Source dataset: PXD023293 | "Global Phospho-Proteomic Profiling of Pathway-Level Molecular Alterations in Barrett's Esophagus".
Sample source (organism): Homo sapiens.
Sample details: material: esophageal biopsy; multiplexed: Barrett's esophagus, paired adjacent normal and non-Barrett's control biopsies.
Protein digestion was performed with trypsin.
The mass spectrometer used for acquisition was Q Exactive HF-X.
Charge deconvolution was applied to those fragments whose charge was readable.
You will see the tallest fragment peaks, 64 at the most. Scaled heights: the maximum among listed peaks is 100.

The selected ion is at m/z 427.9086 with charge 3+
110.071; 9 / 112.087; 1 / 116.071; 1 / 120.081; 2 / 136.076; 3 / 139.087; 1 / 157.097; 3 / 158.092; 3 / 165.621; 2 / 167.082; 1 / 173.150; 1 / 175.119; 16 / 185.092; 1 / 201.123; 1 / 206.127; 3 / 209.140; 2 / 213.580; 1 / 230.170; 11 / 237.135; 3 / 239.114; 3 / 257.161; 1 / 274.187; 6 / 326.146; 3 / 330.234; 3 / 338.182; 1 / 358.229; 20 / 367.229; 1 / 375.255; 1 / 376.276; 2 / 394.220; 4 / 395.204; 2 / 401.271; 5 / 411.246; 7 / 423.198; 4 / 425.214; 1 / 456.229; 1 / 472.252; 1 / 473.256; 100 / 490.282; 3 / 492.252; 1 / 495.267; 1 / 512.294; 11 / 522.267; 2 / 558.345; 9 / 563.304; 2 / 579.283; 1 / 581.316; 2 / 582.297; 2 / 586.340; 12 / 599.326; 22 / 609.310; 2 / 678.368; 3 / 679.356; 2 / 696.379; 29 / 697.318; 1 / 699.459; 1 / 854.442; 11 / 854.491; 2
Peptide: [+229.1629]-QDIPSTHVR (0.99)
Bonds covered: 8 of 8
Protein match: Mucin-6 (MUC6, Q6W4X9)
Protein positions: 216-224
Taxon: Homo sapiens
Observed mass: 1280.704 Da
Cleavage: one end was not made by the enzyme
Stretches of unproven order: none
Peaks accounted for:
- 110.071: H immonium
- 112.087: R-NH3 immonium
- 157.097: internal-PS-CO
- 158.092: y1-NH3
- 167.082: internal-PS-H2O
- 175.119: y1
- 185.092: internal-PS
- 206.127: y3++
- 209.140: internal-HV-CO
- 230.170: cleaved tag
- 237.135: internal-HV
- 239.114: internal-TH
- 257.161: y2-NH3
- 274.187: y2
- 326.146: internal-STH
- 330.234: a1
- 338.182: internal-THV
- 358.229: b1
- 394.220: y3-NH3
- 411.246: y3
- 423.198: internal-PSTH
- 425.214: internal-STHV
- 456.229: b2-NH3
- 473.256: b2
- 495.267: y4-NH3
- 512.294: y4
- 522.267: internal-PSTHV
- 558.345: a3
- 581.316: y5-H2O
- 582.297: y5-NH3
- 586.340: b3
- 599.326: y5
- 678.368: y6-H2O
- 679.356: y6-NH3
- 696.379: y6
- 854.442: b6-NH3